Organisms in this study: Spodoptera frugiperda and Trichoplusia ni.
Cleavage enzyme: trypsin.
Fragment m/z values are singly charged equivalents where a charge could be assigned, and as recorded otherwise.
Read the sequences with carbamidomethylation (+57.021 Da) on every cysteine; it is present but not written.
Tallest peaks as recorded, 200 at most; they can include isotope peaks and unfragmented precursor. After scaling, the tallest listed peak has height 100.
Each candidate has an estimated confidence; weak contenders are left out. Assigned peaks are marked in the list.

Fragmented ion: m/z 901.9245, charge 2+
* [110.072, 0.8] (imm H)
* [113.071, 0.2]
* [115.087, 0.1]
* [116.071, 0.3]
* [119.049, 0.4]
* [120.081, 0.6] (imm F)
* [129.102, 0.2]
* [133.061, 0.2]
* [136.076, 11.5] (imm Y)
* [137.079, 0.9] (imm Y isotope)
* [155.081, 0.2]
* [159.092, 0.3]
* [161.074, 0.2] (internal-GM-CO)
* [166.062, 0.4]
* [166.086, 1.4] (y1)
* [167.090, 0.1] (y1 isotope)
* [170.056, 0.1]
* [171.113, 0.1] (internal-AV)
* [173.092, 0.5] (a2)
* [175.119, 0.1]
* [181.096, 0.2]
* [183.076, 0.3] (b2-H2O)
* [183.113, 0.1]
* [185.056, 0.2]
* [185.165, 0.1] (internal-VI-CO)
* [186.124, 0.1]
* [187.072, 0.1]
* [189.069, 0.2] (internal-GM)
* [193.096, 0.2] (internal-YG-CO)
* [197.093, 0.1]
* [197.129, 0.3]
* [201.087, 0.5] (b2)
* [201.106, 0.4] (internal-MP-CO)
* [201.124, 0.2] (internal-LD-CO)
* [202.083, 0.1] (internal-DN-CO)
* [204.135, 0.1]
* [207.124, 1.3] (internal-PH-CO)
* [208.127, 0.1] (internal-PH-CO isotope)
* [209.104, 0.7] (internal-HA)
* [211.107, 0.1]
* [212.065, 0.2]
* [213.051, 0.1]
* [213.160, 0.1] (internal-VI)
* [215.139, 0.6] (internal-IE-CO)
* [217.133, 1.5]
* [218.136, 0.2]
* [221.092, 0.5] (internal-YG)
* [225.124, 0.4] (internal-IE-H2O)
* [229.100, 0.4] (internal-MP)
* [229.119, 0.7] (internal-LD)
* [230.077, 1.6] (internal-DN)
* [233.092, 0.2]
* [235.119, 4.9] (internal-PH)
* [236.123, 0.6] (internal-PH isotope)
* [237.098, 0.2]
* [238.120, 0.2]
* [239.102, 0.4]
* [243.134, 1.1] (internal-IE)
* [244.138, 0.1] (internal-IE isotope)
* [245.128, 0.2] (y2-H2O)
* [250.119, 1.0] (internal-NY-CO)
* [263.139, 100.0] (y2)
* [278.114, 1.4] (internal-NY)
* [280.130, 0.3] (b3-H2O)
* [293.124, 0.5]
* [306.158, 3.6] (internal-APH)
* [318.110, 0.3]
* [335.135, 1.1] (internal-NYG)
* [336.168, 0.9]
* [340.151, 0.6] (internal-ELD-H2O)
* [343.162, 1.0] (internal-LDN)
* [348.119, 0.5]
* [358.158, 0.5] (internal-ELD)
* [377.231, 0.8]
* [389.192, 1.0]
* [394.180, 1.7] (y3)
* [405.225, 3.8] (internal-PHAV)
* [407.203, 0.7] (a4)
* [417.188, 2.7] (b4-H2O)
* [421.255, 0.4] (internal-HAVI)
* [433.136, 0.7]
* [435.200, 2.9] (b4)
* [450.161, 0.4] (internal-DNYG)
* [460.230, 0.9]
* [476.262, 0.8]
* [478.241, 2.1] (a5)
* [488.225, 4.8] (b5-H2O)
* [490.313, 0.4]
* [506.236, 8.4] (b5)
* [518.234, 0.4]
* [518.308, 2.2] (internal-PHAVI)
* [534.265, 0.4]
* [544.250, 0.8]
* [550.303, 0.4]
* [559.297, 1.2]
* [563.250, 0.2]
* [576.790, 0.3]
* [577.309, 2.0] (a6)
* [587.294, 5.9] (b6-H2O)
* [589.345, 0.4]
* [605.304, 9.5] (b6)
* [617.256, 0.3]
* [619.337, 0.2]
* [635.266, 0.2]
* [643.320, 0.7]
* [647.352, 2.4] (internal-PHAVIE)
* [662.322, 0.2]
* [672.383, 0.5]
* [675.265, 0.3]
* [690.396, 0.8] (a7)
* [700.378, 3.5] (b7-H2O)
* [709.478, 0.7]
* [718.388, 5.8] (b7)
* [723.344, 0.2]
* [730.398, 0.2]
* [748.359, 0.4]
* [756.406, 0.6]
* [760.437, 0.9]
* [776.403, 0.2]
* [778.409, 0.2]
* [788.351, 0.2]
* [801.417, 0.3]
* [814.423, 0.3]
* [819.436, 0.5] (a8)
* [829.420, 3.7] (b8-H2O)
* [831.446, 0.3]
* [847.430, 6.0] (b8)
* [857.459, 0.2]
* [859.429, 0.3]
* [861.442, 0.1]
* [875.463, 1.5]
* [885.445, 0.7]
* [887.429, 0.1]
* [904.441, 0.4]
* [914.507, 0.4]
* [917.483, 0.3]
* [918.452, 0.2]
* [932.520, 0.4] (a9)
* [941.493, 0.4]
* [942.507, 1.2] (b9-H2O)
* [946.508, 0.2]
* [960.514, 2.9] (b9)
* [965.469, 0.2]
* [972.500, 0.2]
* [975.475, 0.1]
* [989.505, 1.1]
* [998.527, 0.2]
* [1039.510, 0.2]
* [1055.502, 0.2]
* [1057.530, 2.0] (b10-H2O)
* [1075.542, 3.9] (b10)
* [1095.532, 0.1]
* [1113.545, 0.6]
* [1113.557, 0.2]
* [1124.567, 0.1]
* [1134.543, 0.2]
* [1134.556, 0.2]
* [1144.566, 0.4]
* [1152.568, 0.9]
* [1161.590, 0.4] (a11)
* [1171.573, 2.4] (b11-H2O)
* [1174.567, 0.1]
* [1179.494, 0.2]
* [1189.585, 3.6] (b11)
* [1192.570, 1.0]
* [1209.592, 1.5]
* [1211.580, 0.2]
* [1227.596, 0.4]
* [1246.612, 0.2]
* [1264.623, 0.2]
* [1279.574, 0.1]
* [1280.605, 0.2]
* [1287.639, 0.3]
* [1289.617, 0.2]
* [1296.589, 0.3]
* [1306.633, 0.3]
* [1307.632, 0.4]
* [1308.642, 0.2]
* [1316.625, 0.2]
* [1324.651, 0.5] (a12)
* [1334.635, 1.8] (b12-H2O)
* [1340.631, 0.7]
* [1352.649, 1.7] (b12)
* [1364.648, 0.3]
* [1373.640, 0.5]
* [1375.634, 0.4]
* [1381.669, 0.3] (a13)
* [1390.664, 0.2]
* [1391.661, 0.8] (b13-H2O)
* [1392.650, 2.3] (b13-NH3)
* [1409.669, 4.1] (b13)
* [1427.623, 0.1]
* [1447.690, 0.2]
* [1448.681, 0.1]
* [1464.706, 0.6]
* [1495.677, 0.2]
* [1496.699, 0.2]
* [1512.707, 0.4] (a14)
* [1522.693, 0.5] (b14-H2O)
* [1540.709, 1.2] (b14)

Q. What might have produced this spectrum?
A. EAPHAVIELDNYGMPF, 99%